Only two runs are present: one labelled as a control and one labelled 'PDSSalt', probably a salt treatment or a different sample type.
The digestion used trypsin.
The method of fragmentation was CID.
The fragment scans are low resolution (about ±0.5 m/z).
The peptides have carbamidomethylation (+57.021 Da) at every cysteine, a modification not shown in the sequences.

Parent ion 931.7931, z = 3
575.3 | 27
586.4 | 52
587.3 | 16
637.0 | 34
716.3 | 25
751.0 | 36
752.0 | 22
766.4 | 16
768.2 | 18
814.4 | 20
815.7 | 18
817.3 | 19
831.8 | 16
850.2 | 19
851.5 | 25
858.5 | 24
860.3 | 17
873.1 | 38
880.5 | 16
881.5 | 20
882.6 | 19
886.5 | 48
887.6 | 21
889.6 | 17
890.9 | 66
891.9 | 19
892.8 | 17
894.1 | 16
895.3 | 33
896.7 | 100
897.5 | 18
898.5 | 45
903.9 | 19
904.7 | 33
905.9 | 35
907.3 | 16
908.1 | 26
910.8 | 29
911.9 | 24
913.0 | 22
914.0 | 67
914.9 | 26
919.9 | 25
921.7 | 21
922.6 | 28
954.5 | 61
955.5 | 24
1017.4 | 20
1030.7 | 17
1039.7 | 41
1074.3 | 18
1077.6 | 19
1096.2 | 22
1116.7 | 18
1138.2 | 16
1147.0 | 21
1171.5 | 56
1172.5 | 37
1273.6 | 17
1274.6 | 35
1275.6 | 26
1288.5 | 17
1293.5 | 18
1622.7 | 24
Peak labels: 1017.4: y8 | 1074.3: y9 +G | 1171.5: y10 +P | 586.4: y10++ | 637.0: y11++ +T | 751.0: y13++ +PM | 815.7: y14++ +E | 873.1: y15++ +D | 954.5: y16++ +Y | 1039.7: y18++ +GI | 1096.2: y19++ +L | 716.3: b7 | 886.5: b9 +GI | 1293.5: b12 +YDE | 1622.7: b15 +PMT | 860.3: b16++ +P | 1147.0: b21++ | 851.5: b16-H2O++ | 575.3: a6 | 887.6: b9 iso1 | 1172.5: y10 iso1
Peptide matches:
* TGM(ox)ALILGIYDEPMTPGQCNLVVER 0.90
PTMs: oxidation on M3; Formula: C120H197N31O39S3; Precursor mass error: +1.0 ppm; Intensity explained: 37%; Measured neutral mass: 2792.357 Da; Residues whose order the peaks leave open: T1-I6, G8-I9, P13-M14, Q18-L21, V22-R25